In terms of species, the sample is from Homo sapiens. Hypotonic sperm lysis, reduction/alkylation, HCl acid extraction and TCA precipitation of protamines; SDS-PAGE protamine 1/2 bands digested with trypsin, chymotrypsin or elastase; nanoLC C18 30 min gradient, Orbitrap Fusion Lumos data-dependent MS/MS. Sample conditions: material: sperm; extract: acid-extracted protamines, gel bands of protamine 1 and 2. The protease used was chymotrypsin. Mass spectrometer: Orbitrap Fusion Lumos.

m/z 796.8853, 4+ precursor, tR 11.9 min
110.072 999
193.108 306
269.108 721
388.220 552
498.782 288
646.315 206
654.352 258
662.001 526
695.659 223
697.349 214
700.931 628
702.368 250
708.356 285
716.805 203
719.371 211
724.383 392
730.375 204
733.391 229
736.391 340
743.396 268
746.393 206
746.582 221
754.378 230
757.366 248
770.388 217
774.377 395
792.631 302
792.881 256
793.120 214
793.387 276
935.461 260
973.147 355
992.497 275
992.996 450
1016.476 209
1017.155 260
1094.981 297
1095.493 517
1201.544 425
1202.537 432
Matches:
* HMIVIHHKGGQAHHGTQNPSQDQGNSPSGK - 0.90
Mods: none
Calculated monoisotopic mass: 3183.5129 Da
Matched intensity: 49%
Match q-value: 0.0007
Protein match: Semenogelin-2 (SEMG2, Q02383)
Position in protein: 124-153
Residues the ladder does not order: I3-K8, G9-Q17, P19-D22, G24-S26, P27-K30
Peak annotations: 110.07 Imm-H | 269.11 b2 | 388.22 y4 | 498.78 b8^2+ | 646.32 y7 | 662.00 b18^3+ | 774.38 y8 | 792.63 precursor-NH3^4+ | 792.88 precursor-NH3^4+ iso1 | 935.46 b17^2+ | 992.50 b18^2+ | 993.00 b18^2+ iso1 | 1016.48 y29^3+ | 1094.98 y22^2+ | 1201.54 y12 | 1202.54 y12 iso1